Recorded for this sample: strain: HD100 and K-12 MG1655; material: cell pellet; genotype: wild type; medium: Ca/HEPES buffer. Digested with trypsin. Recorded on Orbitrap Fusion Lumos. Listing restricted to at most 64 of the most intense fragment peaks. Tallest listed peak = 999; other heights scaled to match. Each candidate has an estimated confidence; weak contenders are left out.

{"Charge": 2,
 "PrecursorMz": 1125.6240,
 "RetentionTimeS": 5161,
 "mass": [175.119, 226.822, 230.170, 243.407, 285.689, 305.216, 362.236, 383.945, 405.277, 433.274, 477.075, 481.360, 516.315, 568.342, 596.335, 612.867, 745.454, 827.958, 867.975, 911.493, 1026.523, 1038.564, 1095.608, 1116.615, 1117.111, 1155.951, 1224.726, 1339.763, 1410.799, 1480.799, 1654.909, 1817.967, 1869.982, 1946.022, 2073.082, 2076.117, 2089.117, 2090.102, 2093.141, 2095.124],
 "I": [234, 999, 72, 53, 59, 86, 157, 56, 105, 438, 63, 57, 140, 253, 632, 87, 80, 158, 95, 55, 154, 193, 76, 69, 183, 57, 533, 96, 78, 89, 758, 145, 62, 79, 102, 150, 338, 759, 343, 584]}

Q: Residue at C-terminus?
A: R, arginine.

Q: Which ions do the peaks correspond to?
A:
- 175.12: y1 +R
- 516.32: y4 +IID
- 1224.73: y7 +FK[+304.2071]E
- 612.87: y7^2
- 1339.76: y8 +D
- 1410.80: y9 +A
- 1654.91: y11 +PF
- 827.96: y11^2
- 1817.97: y12 +Y
- 362.24: b1 +[+304.2071]-G
- 433.27: b2 +A
- 596.34: b3 +Y
- 911.49: b6 +PFA
- 1026.52: b7 +D
- 867.98: b10^2 +FK[+304.2071]E
- 2076.12: b13 +IID
- 1038.56: b13^2
- 405.28: a2
- 568.34: a3
- 1116.62: parent-H2O^2
- 1117.11: parent-NH3^2
- 305.22: cleaved tag

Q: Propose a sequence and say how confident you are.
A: [+304.2071]-GAYPFADFK[+304.2071]EIIDR, 0.99